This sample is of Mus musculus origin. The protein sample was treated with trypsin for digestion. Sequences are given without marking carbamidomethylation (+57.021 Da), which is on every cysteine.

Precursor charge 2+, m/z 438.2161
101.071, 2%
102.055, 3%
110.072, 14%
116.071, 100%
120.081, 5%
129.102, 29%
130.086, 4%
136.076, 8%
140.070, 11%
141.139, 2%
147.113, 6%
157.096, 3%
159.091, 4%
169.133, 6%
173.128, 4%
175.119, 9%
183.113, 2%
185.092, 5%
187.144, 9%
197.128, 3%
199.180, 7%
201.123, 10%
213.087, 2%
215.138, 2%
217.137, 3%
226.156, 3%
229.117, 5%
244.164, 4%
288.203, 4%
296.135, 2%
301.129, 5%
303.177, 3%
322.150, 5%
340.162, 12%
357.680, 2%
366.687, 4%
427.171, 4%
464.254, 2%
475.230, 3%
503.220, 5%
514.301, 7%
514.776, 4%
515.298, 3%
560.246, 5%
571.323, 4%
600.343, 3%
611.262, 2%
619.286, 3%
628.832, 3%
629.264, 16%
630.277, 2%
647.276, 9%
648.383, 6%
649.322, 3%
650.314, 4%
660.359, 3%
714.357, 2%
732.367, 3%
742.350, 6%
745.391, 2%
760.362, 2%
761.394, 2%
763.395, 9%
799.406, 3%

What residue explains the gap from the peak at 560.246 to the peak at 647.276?
The spacing of 87.030 matches serine (S), whose residue mass is 87.032.

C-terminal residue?
It is proline (P).

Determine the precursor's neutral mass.
Multiplying (m/z − 1.00728) by 2 gives a neutral mass of 874.418 Da.

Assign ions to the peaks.
mz,ion
110.072,immonium H
116.071,y1
136.076,immonium Y
173.128,internal SL-CO
183.113,internal SL-H2O
185.092,b2-H2O
201.123,internal SL
301.129,internal HY
322.150,b3-H2O
340.162,b3
475.230,a4
503.220,b4
560.246,b5
619.286,a6
629.264,b6-H2O
647.276,b6
732.367,a7
742.350,b7-H2O
760.362,b7

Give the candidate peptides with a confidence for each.
* TTHYGSLP (near certain, 98%)

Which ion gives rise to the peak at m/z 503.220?
Ion: b4. m/z: 503.220. Corresponds to the first 4 residues (TTHY), charge 1+.

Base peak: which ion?
Peak m/z 116.071 -> y1: the last residue (P), charge 1+.